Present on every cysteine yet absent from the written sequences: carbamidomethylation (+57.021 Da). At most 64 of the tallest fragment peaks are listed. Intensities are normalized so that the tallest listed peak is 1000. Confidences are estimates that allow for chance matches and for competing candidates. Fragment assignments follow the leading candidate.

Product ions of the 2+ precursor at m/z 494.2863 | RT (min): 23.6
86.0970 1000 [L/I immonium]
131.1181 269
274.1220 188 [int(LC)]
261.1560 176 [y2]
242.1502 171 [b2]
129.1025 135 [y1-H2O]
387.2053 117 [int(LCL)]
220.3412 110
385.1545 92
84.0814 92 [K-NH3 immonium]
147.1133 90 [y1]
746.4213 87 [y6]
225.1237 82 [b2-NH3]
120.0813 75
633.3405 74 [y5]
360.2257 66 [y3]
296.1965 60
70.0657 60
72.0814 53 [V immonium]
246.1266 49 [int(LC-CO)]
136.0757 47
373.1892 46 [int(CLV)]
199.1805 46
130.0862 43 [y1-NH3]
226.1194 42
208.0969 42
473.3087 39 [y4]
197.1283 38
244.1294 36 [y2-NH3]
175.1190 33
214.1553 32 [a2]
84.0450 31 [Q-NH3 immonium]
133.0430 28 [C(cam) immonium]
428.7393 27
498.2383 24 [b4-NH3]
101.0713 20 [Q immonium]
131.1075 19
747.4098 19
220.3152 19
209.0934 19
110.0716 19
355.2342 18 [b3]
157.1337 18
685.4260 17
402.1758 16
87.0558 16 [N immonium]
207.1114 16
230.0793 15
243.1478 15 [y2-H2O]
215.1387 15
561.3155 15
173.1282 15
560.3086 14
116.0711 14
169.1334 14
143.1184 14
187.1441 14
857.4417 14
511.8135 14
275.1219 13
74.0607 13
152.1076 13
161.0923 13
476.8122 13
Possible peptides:
1. LQLCLVNK - 99%
Modifications: only the fixed ones
Chemical formula: C43H78N12O12S
Calculated monoisotopic mass: 986.5583 Da
Matched intensity: 67%
Bonds covered: 6 of 7
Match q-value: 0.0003
Organism: Saccharomyces cerevisiae
Stretches of unproven order: L1-Q2

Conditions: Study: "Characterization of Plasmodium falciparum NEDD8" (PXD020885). Sample source (organism): Saccharomyces cerevisiae. Sample details: strain: BY4741; material: anti-HA immunoprecipitate of cell lysate; genotype: rub1 deletion expressing HA-tagged P. falciparum NEDD8; treatment: anti-HA immunoprecipitation; medium: YPD; extract: in-gel tryptic digest. Digestion of the proteins employed trypsin. Instrument: Q Exactive HF (fragmentation by HCD).